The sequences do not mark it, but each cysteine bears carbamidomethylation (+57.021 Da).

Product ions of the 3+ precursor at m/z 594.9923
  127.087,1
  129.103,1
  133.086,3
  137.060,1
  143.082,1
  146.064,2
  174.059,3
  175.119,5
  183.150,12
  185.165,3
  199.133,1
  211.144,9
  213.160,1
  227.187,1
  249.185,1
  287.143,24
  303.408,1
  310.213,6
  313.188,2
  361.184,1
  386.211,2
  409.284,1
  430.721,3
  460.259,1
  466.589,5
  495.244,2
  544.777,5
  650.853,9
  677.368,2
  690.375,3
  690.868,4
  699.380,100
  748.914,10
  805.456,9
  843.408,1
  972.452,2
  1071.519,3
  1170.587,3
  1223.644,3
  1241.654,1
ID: (+42.01)-MLVPIVVEQTNRGER 99%
PTMs: acetylation on the N-terminus
Calculated mass: 1781.9458 Da
Precursor mass error: +5.2 ppm
Backbone bonds with an ion: 9 of 14
Protein's organism: Candidatus Nitrospira
Precursor neutral mass: 1781.955 Da
Annotation:
* 146.064 = a1
* 174.059 = b1
* 175.119 = y1
* 183.150 = int. PI-CO
* 185.165 = int. LV-CO
* 211.144 = int. PI
* 213.160 = int. LV
* 287.143 = b2
* 310.213 = int. LVP
* 361.184 = y3
* 386.211 = b3
* 409.284 = int. VPIV
* 430.721 = y7^2+
* 466.589 = y12^3+
* 495.244 = y8^2+
* 544.777 = y9^2+
* 650.853 = y11^2+
* 690.375 = y12-H2O^2+
* 690.868 = y12-NH3^2+
* 699.380 = y12^2+
* 748.914 = y13^2+
* 805.456 = y14^2+
* 843.408 = y7-NH3
* 972.452 = y8-NH3
* 1071.519 = y9-NH3
* 1170.587 = y10-NH3

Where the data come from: Biological source: Candidatus Nitrospira inopinata. Proteins were proteolysed with trypsin. Fragment spectra were generated by HCD and measured on Q Exactive HF.